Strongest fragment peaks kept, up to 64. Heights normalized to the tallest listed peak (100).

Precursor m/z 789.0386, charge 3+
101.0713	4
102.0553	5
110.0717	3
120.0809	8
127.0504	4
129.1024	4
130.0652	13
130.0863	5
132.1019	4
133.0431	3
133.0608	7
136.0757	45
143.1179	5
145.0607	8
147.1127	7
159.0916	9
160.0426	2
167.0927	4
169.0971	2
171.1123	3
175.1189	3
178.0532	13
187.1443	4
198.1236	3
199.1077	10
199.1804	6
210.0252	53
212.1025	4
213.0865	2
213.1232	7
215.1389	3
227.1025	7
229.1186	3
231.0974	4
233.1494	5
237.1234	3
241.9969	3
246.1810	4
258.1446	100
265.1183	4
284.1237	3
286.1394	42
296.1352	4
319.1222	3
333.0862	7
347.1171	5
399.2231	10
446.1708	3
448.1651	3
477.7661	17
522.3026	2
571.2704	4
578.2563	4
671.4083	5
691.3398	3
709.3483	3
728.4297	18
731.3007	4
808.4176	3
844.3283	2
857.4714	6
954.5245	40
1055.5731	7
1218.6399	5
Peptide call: (cam)-DILGDC(cam)WTEYTPEGPNTLVK
Chance of being right: 65%
Could also be: D(cam)ILGDC(cam)WTEYTPEGPNTLVK (confidence 5%)
The peaks do not settle the modification site.
Observed mass: 2364.094 Da
Peak labels, taking the likeliest candidate: {"imm. E": 102.0553, "y(1)-H2O": 129.1024, "y(1)-NH3": 130.0863, "imm. C(cam)": 133.0431, "imm. Y": 136.0757, "internal-LG-CO": 143.1179, "a(1)": 145.0607, "y(1)": 147.1127, "imm. W": 159.0916, "internal-LG": 171.1123, "internal-TL-CO": 187.1443, "internal-TP": 199.1077, "internal-PN": 212.1025, "internal-TE-H2O": 213.0865, "internal-TL": 215.1389, "internal-PE": 227.1025, "internal-TE": 231.0974, "internal-YT-CO": 237.1234, "y(2)": 246.1810, "a(2)": 258.1446, "internal-YT": 265.1183, "internal-PEG": 284.1237, "b(2)": 286.1394, "internal-C(cam)W-CO": 319.1222, "internal-GDC(cam)": 333.0862, "internal-C(cam)W": 347.1171, "b(3)": 399.2231, "internal-LGDC(cam)": 446.1708, "internal-C(cam)WT": 448.1651, "y(9)(2+)": 477.7661, "b(5)": 571.2704, "y(6)": 671.4083, "y(7)": 728.4297, "b(6)": 731.3007, "y(8)": 857.4714, "y(9)": 954.5245, "y(10)": 1055.5731, "y(11)": 1218.6399}

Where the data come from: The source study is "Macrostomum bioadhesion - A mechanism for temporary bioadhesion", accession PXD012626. Biological source: Macrostomum lignano. Conditions of this sample: strain: DV1; material: adhesive footprints. Digest: trypsin. Instrument: Q Exactive (fragmentation by HCD).